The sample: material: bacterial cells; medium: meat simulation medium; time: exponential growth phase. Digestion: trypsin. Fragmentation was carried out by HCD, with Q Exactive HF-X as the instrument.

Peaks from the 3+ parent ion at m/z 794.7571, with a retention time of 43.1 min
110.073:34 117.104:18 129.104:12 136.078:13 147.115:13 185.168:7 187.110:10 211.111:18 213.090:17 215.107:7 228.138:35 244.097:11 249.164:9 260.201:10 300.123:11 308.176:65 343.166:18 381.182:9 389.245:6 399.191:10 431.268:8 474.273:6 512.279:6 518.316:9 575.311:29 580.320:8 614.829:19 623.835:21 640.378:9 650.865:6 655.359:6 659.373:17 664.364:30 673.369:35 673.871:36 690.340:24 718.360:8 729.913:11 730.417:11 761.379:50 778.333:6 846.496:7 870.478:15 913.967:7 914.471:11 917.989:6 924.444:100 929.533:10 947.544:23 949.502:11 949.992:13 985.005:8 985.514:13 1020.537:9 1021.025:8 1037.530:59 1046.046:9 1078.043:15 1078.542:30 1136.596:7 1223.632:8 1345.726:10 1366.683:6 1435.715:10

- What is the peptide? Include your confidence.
  IGHPIKEATPDSVIYADGEELK
ID confidence: confident
Also possible: none

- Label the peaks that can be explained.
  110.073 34 imm. H
117.104 18 ?
129.104 12 y1-18
136.078 13 imm. Y
147.115 13 y1
185.168 7 ?
187.110 10 int(SV)
211.111 18 ?
213.090 17 int(PD)
215.107 7 ?
228.138 35 ?
244.097 11 int(ADG)
249.164 9 ?
260.201 10 y2
300.123 11 int(PDS)
308.176 65 b3
343.166 18 ?
381.182 9 ?
389.245 6 y3
399.191 10 int(EATP)
431.268 8 ?
474.273 6 b9^2
512.279 6 int(PDSVI)
518.316 9 b5
575.311 29 y5
580.320 8 b11^2
614.829 19 b12-18^2
623.835 21 b12^2
640.378 9 int(PIKEAT)
650.865 6 ?
655.359 6 ?
659.373 17 ?
664.364 30 b13-18^2
673.369 35 b13^2
673.871 36 b13^2 13C
690.340 24 y6
718.360 8 y13^2
729.913 11 b14^2
730.417 11 b14^2 13C
761.379 50 y7
778.333 6 ?
846.496 7 b8
870.478 15 ?
913.967 7 ?
914.471 11 ?
917.989 6 ?
924.444 100 y8
929.533 10 b9-18
947.544 23 b9
949.502 11 ?
949.992 13 ?
985.005 8 ?
985.514 13 ?
1020.537 9 ?
1021.025 8 ?
1037.530 59 y9
1046.046 9 ?
1078.043 15 ?
1078.542 30 ?
1136.596 7 y10
1223.632 8 y11
1345.726 10 b13
1366.683 6 ?
1435.715 10 y13

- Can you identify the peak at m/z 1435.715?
  The identity of the m/z 1435.715 peak is y13: the last 13 residues (PDSVIYADGEELK), charge 1+.

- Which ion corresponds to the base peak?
  m/z 924.444 represents y8, namely the last 8 residues (YADGEELK), charge 1+.

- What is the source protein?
  Putative NAD-disulfide oxidoreductase (BTBSAS_220014, A0A2X0S4Y5, Brochothrix thermosphacta), residues 225 to 246; the same sequence is also encoded elsewhere (other genes: 1).